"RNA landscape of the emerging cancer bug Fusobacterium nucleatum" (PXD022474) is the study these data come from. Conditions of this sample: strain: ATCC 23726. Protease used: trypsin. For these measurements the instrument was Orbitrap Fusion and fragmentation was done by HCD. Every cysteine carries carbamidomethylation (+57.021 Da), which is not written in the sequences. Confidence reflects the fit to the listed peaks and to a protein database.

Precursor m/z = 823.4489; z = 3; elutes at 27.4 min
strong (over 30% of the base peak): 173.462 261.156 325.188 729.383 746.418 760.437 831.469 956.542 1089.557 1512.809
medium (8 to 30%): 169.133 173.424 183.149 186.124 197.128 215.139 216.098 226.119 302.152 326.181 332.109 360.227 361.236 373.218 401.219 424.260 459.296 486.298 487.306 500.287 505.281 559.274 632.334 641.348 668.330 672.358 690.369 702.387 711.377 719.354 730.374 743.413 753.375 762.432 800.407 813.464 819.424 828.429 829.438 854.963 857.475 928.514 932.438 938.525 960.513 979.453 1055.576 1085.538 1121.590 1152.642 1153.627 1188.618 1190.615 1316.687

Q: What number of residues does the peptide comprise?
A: Peptide length = 23 residues.

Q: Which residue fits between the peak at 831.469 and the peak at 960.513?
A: The observed gap, 129.044, agrees with the residue mass of glutamate (E), 129.043.

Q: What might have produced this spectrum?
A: KVSEDIGKVPVQVEEAPGFVVNK [0.99]

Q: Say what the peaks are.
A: {"int. VP-CO": 169.13, "int. GK": 186.12, "int. VP": 197.13, "int. APG": 226.12, "y2+": 261.16, "int. PGF": 302.15, "int. PVQ": 325.19, "int. SED": 332.11, "y3+": 360.23, "int. PGFV": 401.22, "int. VPVQ": 424.26, "y4+": 459.30, "int. PGFVV": 500.29, "b5+": 559.27, "b6+": 672.36, "b7-H2O+": 711.38, "b7+": 729.38, "y7-NH3+": 743.41, "b14-NH3++": 746.42, "y7+": 760.44, "y8+": 831.47, "b16++": 854.96, "b8+": 857.48, "b9-H2O+": 938.53, "b9+": 956.54, "y9+": 960.51, "y10+": 1089.56, "y11+": 1188.62, "y12+": 1316.69, "y14+": 1512.81}

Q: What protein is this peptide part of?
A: 3-hydroxyacyl-CoA dehydrogenase, NAD binding domain protein (hbd, D5RAC0), residues 164 to 186.